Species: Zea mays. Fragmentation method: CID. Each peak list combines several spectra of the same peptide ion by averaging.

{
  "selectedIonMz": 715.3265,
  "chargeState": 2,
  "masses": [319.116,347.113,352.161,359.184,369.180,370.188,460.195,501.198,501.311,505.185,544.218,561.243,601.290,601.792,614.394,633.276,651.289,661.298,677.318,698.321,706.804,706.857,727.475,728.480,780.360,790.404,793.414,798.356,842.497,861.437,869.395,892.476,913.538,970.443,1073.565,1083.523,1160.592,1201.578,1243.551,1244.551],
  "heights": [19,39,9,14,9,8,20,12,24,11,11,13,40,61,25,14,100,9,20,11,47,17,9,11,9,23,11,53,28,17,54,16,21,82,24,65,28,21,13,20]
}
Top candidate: WC[Carbamidomethyl]LTAFPDEYK 0.99
Modifications: carbamidomethylation on C2 | Molecular formula: C67H92N14O19S | Share of listed intensity explained: 53% | Residues the ladder does not order: P7-K11
Peak assignments: 651.289: y5, 798.356: y6, 869.395: y7, 970.443: y8, 1083.523: y9, 1243.551: y10, 347.113: b2, 460.195: b3, 561.243: b4, 633.276: y5-H2O, 319.116: a2, 706.804: parent-NH3^2, 505.185: internal PDEY, 1244.551: y10 iso1